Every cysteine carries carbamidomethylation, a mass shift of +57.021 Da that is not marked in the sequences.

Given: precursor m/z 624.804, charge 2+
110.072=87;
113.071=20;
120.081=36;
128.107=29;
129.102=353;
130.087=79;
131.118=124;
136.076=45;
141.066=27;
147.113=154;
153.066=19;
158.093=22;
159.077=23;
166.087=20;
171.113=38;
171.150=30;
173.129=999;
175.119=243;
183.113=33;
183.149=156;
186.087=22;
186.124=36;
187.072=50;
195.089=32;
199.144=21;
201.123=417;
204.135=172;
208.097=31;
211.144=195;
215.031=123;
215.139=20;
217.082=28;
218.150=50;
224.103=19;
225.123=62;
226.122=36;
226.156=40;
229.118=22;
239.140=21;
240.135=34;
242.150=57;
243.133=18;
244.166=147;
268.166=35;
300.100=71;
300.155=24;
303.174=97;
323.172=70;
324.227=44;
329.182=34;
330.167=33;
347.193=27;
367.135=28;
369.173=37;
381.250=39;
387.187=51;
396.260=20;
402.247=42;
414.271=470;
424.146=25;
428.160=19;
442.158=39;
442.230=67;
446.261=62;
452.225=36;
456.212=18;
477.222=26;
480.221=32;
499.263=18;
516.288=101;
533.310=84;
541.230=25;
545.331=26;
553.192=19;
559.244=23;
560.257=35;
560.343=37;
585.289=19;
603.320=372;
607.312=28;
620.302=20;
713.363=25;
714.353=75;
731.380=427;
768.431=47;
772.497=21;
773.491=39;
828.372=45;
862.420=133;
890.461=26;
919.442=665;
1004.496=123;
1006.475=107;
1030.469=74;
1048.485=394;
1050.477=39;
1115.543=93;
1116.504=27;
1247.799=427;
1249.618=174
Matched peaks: 158.093 [y1-NH3], 159.077 [int. EG-CO], 173.129 [a2], 175.119 [y1], 183.113 [b2-H2O], 187.072 [int. EG], 201.123 [b2], 215.139 [int. LE-CO], 225.123 [int. LE-H2O], 243.133 [int. LE], 300.155 [int. LEG], 303.174 [y2], 330.167 [b3], 369.173 [b4-H2O], 387.187 [b4], 402.247 [y3], 499.263 [y4-NH3], 516.288 [y4], 603.320 [y5], 713.363 [y6-H2O], 714.353 [y6-NH3], 731.380 [y6], 862.420 [y7], 919.442 [y8], 1030.469 [y9-H2O], 1048.485 [y9]
Putative IDs:
* SLEGMQSNVQR	99%
Modified residues: none; Calculated monoisotopic mass: 1247.5928 Da; Explained intensity: 47%; Bonds covered: 9 of 10; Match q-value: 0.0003; Measured neutral mass: 1247.593 Da; Residues whose order the peaks leave open: S1-L2

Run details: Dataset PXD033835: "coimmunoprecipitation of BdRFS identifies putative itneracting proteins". The sample derives from Brachypodium distachyon. Recorded for this sample: material: leaf; health: healthy; extract: co-immunoprecipitation eluate, in-gel trypsin digest. Proteins were digested with trypsin. The instrument was Q Exactive HF. Note that fragments of known charge are reported as if singly charged.